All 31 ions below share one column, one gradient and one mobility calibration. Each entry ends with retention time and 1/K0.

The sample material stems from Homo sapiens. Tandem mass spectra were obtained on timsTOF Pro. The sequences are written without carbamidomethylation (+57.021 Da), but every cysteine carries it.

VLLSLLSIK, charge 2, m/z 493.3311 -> 1/K0 0.854, RT 79.2 min
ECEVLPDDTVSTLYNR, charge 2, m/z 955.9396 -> 1/K0 1.141, RT 63.1 min
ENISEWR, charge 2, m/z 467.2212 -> 1/K0 0.800, RT 32.8 min
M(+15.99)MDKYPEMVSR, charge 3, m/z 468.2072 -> 1/K0 0.842, RT 31.1 min
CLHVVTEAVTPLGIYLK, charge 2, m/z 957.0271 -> 1/K0 1.212, RT 77.0 min
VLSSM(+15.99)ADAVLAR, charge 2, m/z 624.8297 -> 1/K0 0.930, RT 43.6 min
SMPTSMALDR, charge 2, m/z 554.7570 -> 1/K0 0.875, RT 41.0 min
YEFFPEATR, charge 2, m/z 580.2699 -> 1/K0 0.893, RT 55.6 min
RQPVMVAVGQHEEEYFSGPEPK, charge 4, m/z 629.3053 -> 1/K0 0.897, RT 50.9 min
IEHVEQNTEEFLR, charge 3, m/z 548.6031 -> 1/K0 0.812, RT 42.1 min
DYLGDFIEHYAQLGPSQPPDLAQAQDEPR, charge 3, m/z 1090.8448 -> 1/K0 1.047, RT 94.7 min
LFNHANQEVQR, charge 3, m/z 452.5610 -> 1/K0 0.769, RT 22.7 min
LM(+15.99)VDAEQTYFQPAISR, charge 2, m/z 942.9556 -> 1/K0 1.122, RT 63.1 min
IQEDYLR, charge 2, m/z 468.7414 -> 1/K0 0.832, RT 33.0 min
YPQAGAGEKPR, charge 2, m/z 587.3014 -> 1/K0 0.907, RT 15.5 min
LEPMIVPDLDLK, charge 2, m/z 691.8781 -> 1/K0 0.981, RT 81.9 min
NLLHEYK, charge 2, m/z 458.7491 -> 1/K0 0.830, RT 23.1 min
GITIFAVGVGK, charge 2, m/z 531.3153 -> 1/K0 0.875, RT 67.4 min
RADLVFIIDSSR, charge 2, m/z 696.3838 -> 1/K0 1.002, RT 61.5 min
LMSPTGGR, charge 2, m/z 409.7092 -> 1/K0 0.758, RT 21.1 min
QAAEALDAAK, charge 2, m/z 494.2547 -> 1/K0 0.805, RT 21.9 min
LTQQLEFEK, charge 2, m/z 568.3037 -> 1/K0 0.897, RT 40.1 min
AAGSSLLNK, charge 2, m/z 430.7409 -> 1/K0 0.776, RT 22.7 min
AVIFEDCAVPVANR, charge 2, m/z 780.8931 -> 1/K0 1.043, RT 59.1 min
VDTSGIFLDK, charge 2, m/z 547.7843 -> 1/K0 0.870, RT 52.4 min
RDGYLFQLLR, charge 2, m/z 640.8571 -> 1/K0 0.960, RT 67.4 min
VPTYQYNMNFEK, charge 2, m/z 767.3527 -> 1/K0 1.033, RT 51.6 min
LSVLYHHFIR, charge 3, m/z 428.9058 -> 1/K0 0.762, RT 42.0 min
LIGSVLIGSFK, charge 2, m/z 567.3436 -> 1/K0 0.890, RT 74.0 min
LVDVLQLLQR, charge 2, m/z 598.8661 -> 1/K0 0.900, RT 88.9 min
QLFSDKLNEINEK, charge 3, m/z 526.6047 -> 1/K0 0.819, RT 48.0 min